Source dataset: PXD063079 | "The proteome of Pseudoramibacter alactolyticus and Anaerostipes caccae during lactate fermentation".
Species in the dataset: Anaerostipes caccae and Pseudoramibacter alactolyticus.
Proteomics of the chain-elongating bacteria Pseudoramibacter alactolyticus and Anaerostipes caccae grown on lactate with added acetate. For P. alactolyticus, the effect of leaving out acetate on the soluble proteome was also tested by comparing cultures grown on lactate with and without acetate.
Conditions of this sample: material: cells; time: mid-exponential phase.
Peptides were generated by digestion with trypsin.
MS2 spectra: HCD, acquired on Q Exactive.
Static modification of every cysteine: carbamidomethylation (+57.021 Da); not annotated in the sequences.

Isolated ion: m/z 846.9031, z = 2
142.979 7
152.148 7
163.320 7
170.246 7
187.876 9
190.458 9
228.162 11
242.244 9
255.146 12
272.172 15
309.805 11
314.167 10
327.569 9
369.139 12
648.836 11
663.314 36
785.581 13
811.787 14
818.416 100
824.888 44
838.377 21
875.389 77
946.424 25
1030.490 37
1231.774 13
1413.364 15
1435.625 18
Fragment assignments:
m/z 272.17: y2 +PR
m/z 818.42: y7
m/z 1030.49: y9 +PD
m/z 1435.63: y12 +EFE
m/z 663.31: b5
m/z 875.39: b7 +PD
m/z 946.42: b8 +A
m/z 255.15: y2-NH3
m/z 838.38: precursor-NH3++
First choice: TREFEPDAPNYTPR
How sure: 0.90
Modified residues: none; Chemical formula: C74H109N21O25; Calculated mass: 1691.7903 Da; Precursor mass error: +0.8 ppm; Intensity explained: 61%; Cleavages seen: 5 of 13; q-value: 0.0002; Protein: IMP cyclohydrolase-like protein (ANACAC_02684, B0MGH1); Position in protein: 111-124; Taxon: Anaerostipes caccae